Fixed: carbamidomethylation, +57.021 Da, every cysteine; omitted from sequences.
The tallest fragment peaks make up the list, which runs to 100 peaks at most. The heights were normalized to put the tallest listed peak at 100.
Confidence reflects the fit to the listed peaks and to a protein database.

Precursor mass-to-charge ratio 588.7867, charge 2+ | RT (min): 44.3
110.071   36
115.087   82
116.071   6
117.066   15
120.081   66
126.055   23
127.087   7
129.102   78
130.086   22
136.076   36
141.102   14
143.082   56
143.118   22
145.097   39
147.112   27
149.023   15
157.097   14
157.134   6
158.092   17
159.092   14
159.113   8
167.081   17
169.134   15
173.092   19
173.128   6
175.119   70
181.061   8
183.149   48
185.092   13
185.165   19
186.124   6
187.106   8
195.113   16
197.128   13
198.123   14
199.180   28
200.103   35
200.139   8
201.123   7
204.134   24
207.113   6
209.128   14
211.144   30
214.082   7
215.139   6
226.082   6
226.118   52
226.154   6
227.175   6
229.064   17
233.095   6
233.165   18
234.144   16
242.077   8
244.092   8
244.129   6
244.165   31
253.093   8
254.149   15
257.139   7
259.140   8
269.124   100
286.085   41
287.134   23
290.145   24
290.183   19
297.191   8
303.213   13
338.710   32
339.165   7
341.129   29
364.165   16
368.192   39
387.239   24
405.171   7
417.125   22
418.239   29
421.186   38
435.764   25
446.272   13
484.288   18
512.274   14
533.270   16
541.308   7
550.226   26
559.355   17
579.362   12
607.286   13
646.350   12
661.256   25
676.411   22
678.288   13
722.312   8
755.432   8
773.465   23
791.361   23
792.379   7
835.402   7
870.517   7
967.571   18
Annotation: 147.112 = y1 +K, 204.134 = y2 +G, 364.165 = y3 +C, 421.186 = y4 +G, 550.226 = y5 +E, 678.288 = y6 +Q, 791.361 = y7 +L, 143.082 = b1 +(+43.01)-V, 200.103 = b2 +G, 287.134 = b3 +S, 129.102 = y1-H2O, 130.086 = y1-NH3, 186.124 = y2-H2O, 187.106 = y2-NH3, 661.256 = y6-NH3, 269.124 = b3-H2O, 368.192 = b4-H2O, 115.087 = a1, 259.140 = a3, 226.118 = int GSV-H2O, 244.129 = int GSV
Top candidate: (+43.01)-VGSVLQEGCGK [85%]; alternatively something unlisted [15%]
Elemental formula: C47H81N15O18S
Calculated monoisotopic mass: 1175.5605 Da
Precursor error: -1.4 ppm
Share of listed intensity explained: 34%
Cleavages seen: 10 of 10
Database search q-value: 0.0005
Order not shown by the fragments: none

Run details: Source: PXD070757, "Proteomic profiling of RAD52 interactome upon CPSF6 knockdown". Sample origin: Homo sapiens. Recorded for this sample: strain: HEK293T; material: cells; genotype: control shRNA; treatment: RAD52-FLAG bait; extract: anti-FLAG immunoprecipitation. The digest was prepared with trypsin. The fragmentation method was HCD, and the measurements were made on Q Exactive.